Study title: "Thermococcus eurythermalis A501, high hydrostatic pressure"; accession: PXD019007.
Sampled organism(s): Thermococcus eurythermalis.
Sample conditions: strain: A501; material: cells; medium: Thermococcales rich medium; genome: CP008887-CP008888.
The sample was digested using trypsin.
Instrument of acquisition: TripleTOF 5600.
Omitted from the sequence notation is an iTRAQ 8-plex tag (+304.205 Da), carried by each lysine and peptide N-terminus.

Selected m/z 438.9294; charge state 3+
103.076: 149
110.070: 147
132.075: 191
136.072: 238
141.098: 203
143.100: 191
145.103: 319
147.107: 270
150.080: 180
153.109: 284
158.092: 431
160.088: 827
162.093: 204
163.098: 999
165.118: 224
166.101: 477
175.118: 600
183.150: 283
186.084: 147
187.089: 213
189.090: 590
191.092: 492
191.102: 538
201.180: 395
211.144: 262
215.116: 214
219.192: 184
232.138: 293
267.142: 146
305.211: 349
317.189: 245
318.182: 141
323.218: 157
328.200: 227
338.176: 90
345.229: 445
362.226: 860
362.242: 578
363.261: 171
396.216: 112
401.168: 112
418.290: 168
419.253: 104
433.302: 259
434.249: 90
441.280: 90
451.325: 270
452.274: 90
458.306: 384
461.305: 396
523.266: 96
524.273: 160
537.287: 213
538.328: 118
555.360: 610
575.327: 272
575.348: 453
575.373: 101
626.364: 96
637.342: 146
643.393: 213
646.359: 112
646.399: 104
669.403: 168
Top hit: GVNANPLLGR
Probability: 0.99
Mods: only the fixed ones | Calculated monoisotopic mass: 1313.7722 Da | Mass error: -4.5 ppm | Bond coverage: 8 of 9 | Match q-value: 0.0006 | Taxon: Thermococcus eurythermalis | Measured neutral mass: 1313.766 Da | Order not fixed by the main ion series: G1-V2
What each peak is: 555.360 = y5+; 175.118 = y1+; 575.348 = b3+; 345.229 = y3+; 158.092 = y1-NH3+; 461.305 = b2+; 458.306 = y4+; 305.211 = cleaved tag; 232.138 = y2+; 433.302 = a2+; 328.200 = y3-NH3+; 215.116 = y2-NH3+; 669.403 = y6+; 538.328 = y5-NH3+; 441.280 = y4-NH3+